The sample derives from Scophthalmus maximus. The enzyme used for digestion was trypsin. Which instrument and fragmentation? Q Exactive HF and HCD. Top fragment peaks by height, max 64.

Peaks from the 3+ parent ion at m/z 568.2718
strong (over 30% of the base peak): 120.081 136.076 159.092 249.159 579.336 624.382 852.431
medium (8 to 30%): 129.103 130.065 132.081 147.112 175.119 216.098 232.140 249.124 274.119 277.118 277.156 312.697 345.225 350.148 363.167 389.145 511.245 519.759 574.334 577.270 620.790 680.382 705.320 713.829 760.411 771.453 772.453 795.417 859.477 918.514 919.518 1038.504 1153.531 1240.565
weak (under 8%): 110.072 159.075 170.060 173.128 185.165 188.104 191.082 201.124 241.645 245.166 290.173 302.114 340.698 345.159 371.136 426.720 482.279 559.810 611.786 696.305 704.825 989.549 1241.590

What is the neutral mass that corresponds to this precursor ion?
Taking the proton mass 1.00728 off the m/z and then multiplying by 3 gives 1701.794 Da.

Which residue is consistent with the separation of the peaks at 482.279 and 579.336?
The observed gap, 97.057, agrees with the residue mass of proline (P), 97.053.

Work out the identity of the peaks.
175.12 y1
232.14 y2
345.23 y3
482.28 y4
241.65 y4 2+
579.34 y5
290.17 y5 2+
680.38 y6
340.70 y6 2+
795.42 y7
852.43 y8
426.72 y8 2+
1038.50 y9
519.76 y9 2+
1153.53 y10
577.27 y10 2+
1240.57 y11
620.79 y11 2+
713.83 y12 2+
277.16 b2
511.25 y9-NH3 2+
611.79 y11-H2O 2+
704.83 y12-H2O 2+
705.32 y12-NH3 2+
249.16 a2
274.12 internal-WS
302.11 internal-DW
350.15 internal-YW
371.14 internal-WSD-H2O
389.15 internal-WSD
110.07 imm. H
136.08 imm. Y
159.09 imm. W

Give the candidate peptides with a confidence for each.
LYWSDWGDTPHIGR
Certainty: 0.99